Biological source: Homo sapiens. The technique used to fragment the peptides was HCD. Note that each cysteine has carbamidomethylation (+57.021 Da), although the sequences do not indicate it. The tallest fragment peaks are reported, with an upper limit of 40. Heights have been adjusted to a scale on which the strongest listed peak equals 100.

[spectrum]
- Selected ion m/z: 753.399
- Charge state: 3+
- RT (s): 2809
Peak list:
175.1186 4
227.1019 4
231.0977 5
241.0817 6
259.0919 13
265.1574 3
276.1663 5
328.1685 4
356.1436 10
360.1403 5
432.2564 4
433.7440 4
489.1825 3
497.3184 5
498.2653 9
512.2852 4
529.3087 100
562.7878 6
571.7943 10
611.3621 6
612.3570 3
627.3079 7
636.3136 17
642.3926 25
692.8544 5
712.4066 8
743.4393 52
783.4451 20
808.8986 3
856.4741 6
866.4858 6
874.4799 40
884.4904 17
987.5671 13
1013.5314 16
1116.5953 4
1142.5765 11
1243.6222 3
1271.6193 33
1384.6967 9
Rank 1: RLNINTATEEELMTLPGVTR, 0.99
Mods: none | Calculated mass: 2257.1736 Da | Share of listed intensity explained: 96% | Cleavages seen: 15 of 19 | Observed mass: 2257.175 Da
What each peak is: 529.31 = y_5; 743.44 = y_7; 874.48 = y_8; 1271.62 = b_11; 642.39 = y_6; 783.45 = b_7; 636.31 = b_11++; 884.49 = b_8; 1013.53 = b_9; 987.57 = y_9; 259.09 = internal-EE; 1142.58 = b_10; 571.79 = b_10++; 1384.70 = b_12; 498.27 = b_9-H2O++; 712.41 = b_6; 627.31 = b_11-H2O++; 611.36 = b_5; 866.49 = b_8-H2O; 562.79 = b_10-H2O++; 856.47 = y_8-H2O; 241.08 = internal-EE-H2O; 360.14 = internal-TEE; 276.17 = y_2; 231.10 = internal-TE; 497.32 = b_4; 692.85 = b_12++; 1116.60 = y_10; 433.74 = b_8-H2O++; 512.29 = y_5-NH3; 175.12 = y_1; 432.26 = y_4; 265.16 = y_5++; 489.18 = internal-TEEE; 808.90 = b_14++; 1243.62 = a_11